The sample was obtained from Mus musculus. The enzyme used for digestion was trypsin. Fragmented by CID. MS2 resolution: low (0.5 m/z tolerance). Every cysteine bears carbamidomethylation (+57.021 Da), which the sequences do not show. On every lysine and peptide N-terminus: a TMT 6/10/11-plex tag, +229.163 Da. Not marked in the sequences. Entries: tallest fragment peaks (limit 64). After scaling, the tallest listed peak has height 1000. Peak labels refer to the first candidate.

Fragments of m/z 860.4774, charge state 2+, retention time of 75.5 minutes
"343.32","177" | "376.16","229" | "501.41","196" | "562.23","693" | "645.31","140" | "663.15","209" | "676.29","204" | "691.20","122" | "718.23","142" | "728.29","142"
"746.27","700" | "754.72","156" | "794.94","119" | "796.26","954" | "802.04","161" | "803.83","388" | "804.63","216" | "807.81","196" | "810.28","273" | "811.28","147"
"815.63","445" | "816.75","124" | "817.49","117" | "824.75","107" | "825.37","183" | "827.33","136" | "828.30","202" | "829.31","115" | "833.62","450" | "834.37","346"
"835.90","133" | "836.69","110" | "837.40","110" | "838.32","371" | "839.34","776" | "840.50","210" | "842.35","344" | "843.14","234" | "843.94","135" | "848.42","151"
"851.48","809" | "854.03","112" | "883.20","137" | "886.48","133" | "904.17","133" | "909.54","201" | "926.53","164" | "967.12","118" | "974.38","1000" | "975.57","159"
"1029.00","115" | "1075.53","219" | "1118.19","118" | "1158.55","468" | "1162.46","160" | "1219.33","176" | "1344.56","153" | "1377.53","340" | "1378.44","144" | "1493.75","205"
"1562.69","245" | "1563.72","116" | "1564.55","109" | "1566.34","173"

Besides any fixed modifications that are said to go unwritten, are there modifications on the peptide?
Negative.

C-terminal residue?
K, that is, lysine.

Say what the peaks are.
y1 376.16, y2 562.23, y3 691.20, y5 974.38, y6 1075.53, y7 1162.46, y10 1377.53, b5 645.31, b6 746.27, b9 1158.55, b10 1344.56, b6-H2O 728.29, b7-H2O 825.37, precursor-H2O++ 851.48, y5 iso1 975.57, y10 iso1 1378.44

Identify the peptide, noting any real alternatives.
LSAGSTPWEWK
Conf.: high
Not ruled out: none

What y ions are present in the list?
y1, y2, y3, y5, y6, y7 and y10.